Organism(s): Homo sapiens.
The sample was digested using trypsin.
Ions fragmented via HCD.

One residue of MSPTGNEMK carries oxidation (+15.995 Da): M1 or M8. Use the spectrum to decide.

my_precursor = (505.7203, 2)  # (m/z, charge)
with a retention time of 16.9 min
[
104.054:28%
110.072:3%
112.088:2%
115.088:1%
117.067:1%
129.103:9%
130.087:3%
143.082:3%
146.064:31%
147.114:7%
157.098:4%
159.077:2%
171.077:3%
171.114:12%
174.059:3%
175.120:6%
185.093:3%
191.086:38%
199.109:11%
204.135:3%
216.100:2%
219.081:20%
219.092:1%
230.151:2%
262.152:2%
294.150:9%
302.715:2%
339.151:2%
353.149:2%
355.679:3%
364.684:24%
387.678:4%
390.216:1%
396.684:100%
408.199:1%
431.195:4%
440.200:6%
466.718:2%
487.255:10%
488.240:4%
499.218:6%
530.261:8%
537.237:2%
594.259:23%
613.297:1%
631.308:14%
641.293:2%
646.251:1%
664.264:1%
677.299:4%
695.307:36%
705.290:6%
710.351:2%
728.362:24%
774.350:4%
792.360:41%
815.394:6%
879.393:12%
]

It is M8, and not M1, that fits y7++ at 396.684, y6 at 695.307 and y7 at 792.360. M8 is the site: MSPTGNEM[+15.9949]K.

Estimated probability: 0.99
Interpreted peaks: 104.054 (imm M); 129.103 (y1-H2O); 130.087 (y1-NH3); 147.114 (y1); 157.098 (internal-SP-CO); 159.077 (internal-TG); 171.114 (internal-PT-CO); 185.093 (internal-SP); 191.086 (a2); 199.109 (internal-PT); 219.081 (b2); 230.151 (y2-CH4SO); 294.150 (y2); 339.151 (y6-H2O++); 364.684 (y7-CH4SO++); 387.678 (y7-H2O++); 396.684 (y7++); 408.199 (y8-CH4SO++); 431.195 (y8-H2O++); 440.200 (y8++); 499.218 (internal-PTGNE); 530.261 (y5-CH4SO); 537.237 (y4); 594.259 (y5); 631.308 (y6-CH4SO); 646.251 (internal-PTGNEM[+15.9949]); 677.299 (y6-H2O); 695.307 (y6); 728.362 (y7-CH4SO); 774.350 (y7-H2O); 792.360 (y7); 815.394 (y8-CH4SO); 879.393 (y8)